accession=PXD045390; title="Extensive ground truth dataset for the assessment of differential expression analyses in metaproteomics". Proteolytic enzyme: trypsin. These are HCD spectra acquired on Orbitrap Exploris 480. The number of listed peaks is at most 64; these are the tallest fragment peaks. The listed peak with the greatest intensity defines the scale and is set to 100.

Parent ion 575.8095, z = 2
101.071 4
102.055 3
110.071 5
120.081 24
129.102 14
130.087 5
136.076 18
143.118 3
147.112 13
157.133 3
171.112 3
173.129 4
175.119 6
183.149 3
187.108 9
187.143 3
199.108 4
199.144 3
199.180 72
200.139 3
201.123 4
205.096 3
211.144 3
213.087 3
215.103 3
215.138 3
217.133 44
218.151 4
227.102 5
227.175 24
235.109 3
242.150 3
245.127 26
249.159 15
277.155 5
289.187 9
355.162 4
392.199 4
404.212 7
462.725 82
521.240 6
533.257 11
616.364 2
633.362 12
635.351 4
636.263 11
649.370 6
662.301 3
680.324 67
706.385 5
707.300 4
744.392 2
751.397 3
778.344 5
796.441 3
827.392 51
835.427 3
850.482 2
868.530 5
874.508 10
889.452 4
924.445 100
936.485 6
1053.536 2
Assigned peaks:
- 102.055: imm E
- 120.081: imm F
- 129.102: y1-H2O
- 130.087: y1-NH3
- 147.112: y1
- 183.149: int LP-CO
- 199.180: a2
- 200.139: y2-H2O
- 201.123: y2-NH3
- 211.144: int LP
- 217.133: int PF-CO
- 218.151: y2
- 227.175: b2
- 245.127: int PF
- 289.187: y3
- 392.199: int PFF
- 404.212: y4
- 462.725: y8 2+
- 521.240: int PFFE
- 533.257: y5
- 636.263: int PFFED
- 680.324: y6
- 707.300: int PFFEDA
- 827.392: y7
- 924.445: y8
Candidate: LLPFFEDAAK (near certain, 99%)
Mods: none
Formula: C56H83N11O15
Cleavages seen: 8 of 9
Order not shown by the fragments: none